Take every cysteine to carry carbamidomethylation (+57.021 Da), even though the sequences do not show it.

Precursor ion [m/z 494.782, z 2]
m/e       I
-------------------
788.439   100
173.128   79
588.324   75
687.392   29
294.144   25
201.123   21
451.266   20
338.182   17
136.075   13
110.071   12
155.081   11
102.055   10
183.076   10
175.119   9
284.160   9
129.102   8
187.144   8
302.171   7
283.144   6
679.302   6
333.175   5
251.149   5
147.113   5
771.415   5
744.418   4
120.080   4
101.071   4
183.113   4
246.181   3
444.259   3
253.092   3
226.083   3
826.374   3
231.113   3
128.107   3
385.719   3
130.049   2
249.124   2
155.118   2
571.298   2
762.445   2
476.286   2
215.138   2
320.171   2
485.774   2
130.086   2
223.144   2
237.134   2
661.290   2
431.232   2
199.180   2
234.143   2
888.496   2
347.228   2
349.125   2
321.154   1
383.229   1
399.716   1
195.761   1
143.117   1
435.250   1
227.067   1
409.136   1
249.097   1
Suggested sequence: TVTVHLYR
Reliability: secure, 99%
Not ruled out: none in contention
Chemical formula: C45H73N13O12
Calculated monoisotopic mass: 987.5502 Da
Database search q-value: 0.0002
Residues the ladder does not order: none
Identified fragments:
175.12 y1
338.18 y2
451.27 y3
588.32 y4
687.39 y5
788.44 y6
444.26 y7^2+
201.12 b2
302.17 b3
320.17 y2-18
321.15 y2-17
571.30 y4-17
771.42 y6-17
385.72 y6-18^2+
435.25 y7-18^2+
183.11 b2-18
284.16 b3-18
383.23 b4-18
173.13 a2
485.77 precursor-18^2+
237.13 int(VH)
251.15 int(HL)
110.07 imm(H)
136.08 imm(Y)

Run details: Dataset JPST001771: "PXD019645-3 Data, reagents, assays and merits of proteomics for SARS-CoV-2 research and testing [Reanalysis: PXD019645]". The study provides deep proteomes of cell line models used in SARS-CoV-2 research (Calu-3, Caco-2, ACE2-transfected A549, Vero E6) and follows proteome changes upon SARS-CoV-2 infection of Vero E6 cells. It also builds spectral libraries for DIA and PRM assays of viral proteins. Sample conditions: material: cells. Digest: trypsin. The experiment used Orbitrap Fusion Lumos as its mass spectrometer.